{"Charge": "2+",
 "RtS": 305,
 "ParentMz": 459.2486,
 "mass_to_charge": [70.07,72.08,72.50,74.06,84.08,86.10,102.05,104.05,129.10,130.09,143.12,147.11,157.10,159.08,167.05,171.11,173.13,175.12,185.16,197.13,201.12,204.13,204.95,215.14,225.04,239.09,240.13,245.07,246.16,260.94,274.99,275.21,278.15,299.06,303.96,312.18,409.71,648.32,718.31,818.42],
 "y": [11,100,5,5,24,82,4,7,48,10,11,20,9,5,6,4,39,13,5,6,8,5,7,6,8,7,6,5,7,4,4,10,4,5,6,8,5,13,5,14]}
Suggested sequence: VGIDEEKK
Confidence: confident
Runners-up: nothing close
Molecular formula: C39H68N10O15 | Monoisotopic mass: 916.4866 Da | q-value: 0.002 | Precursor neutral mass: 916.483 Da
Labelled peaks:
72.08: V immonium
86.10: L/I immonium
129.10: a2+
84.08: K-NH3 immonium
147.11: y1+
818.42: y7+
648.32: y5+
143.12: GI-CO internal
130.09: y1-NH3+
275.21: y2+
157.10: b2+
245.07: DE internal
409.71: y7++
171.11: GI internal
102.05: E immonium

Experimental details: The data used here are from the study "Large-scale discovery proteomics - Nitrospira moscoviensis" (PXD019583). This one is from Nitrospira moscoviensis. Recorded for this sample: run type: fraction series; strain: M-1; genome: NZ_CP011801.1; material: cells; medium: NOB mineral salts medium with nitrite; setting: membrane bioreactor, steady state; extract: soluble protein fraction, high pH reversed-phase fractionated; fraction: high pH fraction 1. Cleaved with trypsin. What were the spectra measured on? Q Exactive.